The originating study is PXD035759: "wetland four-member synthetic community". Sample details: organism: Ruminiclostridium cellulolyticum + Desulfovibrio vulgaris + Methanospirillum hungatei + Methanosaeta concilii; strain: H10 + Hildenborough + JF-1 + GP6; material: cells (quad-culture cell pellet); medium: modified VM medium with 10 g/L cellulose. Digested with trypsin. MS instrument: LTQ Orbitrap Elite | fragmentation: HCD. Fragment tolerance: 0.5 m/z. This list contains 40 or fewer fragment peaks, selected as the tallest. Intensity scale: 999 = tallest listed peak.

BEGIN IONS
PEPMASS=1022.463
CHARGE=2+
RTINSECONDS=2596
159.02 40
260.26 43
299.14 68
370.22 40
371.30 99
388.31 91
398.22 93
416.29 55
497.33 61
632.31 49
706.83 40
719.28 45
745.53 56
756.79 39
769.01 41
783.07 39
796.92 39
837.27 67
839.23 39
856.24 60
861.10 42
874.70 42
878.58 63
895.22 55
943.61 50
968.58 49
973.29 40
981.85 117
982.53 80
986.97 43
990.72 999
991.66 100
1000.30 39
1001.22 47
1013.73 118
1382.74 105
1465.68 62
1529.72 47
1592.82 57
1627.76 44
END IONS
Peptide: ASGTVVM[Oxidation]WNWENQDQLK and a sodium ion in place of a proton (+21.982 Da), position not fixed by the fragments (good, 90%)
From protein: Extracellular solute-binding protein family 1 (Ccel_2112, B8I424)
Residues: 59-75
Neutral mass: 2042.911 Da
Fragment annotation:
ion	m/z
y2	260.26
b4-H2O	299.14
y3-H2O	370.22
y3-NH3	371.30
y3	388.31
b5-H2O	398.22
b5	416.29
b6-H2O	497.33
y6	745.53
y7-H2O	878.58
y15(2+)	943.61
y16(2+)	986.97
prec-H2O(2+)	1013.73
y10	1382.74
y11	1529.72